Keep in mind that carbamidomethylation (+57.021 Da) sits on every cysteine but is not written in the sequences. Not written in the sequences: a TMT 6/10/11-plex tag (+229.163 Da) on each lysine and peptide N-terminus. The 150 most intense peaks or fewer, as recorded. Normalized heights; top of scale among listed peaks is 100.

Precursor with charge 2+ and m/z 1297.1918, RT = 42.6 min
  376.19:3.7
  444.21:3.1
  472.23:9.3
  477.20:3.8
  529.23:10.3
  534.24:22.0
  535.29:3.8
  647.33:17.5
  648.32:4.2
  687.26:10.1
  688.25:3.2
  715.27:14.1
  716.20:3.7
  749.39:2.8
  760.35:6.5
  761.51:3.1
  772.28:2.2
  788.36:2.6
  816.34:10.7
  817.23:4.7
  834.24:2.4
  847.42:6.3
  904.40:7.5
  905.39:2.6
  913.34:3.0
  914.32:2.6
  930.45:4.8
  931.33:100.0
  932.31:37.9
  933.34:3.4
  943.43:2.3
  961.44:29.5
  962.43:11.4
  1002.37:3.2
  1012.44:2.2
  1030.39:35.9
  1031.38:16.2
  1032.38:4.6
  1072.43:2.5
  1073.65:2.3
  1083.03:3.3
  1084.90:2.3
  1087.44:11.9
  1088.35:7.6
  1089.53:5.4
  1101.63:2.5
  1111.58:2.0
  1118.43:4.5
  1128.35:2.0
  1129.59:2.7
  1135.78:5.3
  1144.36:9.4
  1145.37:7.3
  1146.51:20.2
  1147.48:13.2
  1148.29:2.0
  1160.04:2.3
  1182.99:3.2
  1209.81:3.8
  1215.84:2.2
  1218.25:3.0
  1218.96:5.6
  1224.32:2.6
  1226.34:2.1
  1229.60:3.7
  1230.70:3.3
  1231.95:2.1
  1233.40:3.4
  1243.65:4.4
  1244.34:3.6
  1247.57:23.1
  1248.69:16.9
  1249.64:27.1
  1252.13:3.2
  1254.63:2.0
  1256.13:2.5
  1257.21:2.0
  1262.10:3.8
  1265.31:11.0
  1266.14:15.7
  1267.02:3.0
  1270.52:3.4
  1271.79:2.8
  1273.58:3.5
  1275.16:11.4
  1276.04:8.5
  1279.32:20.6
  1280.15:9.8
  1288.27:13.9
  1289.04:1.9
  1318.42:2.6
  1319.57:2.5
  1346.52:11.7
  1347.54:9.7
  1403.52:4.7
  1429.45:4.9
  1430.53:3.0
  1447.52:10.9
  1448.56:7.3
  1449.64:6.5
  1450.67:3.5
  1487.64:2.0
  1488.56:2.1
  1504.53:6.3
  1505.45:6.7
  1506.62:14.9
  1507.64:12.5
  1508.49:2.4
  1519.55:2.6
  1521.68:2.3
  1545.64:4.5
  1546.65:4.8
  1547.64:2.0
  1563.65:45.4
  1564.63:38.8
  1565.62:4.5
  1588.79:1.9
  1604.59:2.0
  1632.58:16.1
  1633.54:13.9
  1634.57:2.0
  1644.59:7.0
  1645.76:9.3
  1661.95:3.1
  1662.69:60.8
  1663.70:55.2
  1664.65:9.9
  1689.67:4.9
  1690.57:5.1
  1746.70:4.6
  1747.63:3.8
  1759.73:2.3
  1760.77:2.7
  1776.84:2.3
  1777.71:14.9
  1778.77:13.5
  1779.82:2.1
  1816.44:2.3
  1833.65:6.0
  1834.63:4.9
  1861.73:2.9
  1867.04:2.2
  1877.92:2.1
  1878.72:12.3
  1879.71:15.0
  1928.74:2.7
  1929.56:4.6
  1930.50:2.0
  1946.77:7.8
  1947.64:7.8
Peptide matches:
1. EIGWTDVGGW(ox)TGQGGSILGTK [very likely, 90%]
Mods: oxidation on W10
Elemental formula: C110[13C]8H183N27[15N]2O36
Monoisotopic mass: 2592.3590 Da
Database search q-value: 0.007
Source protein: ATP-dependent 6-phosphofructokinase, platelet type (PFKP, Q01813)
Residues: 460-480
Taxon: Homo sapiens
Peak annotations:
376.19 → y1
444.21 → a2
472.23 → b2
477.20 → y2
529.23 → b3
534.24 → y3
535.29 → y3 M+1
647.33 → y4
648.32 → y4 M+1
687.26 → a4
715.27 → b4
716.20 → b4 M+1
760.35 → y5
761.51 → y5 M+1
788.36 → a5
816.34 → b5
817.23 → b5 M+1
847.42 → y6
904.40 → y7
905.39 → y7 M+1
913.34 → b6-H2O
931.33 → b6
932.31 → b6 M+1
943.43 → y8-H2O
961.44 → y8
962.43 → y8 M+1
1002.37 → a7
1012.44 → b7-H2O
1030.39 → b7
1031.38 → b7 M+1
1072.43 → y9-NH3
1087.44 → b8
1088.35 → b8 M+1
1089.53 → y9
1129.59 → y10-NH3
1144.36 → b9
1145.37 → b9 M+1
1146.51 → y10
1147.48 → y10 M+1
1229.60 → y11-H2O
1230.70 → y11-H2O M+1
1247.57 → y11
1248.69 → y11 M+1
1288.27 → precursor-H2O^2+
1346.52 → b10
1347.54 → b10 M+1
1447.52 → b11
1448.56 → b11 M+1
1504.53 → b12
1505.45 → b12 M+1
1506.62 → y13
1507.64 → y13 M+1
1545.64 → y14-H2O
1546.65 → y14-NH3
1547.64 → y14-NH3 M+1
1563.65 → y14
1564.63 → y14 M+1
1632.58 → b13
1633.54 → b13 M+1
1645.76 → y15-NH3
1662.69 → y15
1663.70 → y15 M+1
1689.67 → b14
1690.57 → b14 M+1
1746.70 → b15
1747.63 → b15 M+1
1759.73 → y16-H2O
1777.71 → y16
1778.77 → y16 M+1
1833.65 → b16
1834.63 → b16 M+1
1878.72 → y17
1879.71 → y17 M+1
1928.74 → b17-H2O
1946.77 → b17
1947.64 → b17 M+1

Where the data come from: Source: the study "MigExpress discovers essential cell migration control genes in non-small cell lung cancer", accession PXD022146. Source species: Homo sapiens. Conditions of this sample: material: cultured cells (cell lysate); medium: RPMI with 10% FBS. Cleavage enzyme: trypsin. Which instrument and fragmentation? Orbitrap Fusion Lumos and CID. Expect fragment mass errors of up to 0.5 m/z.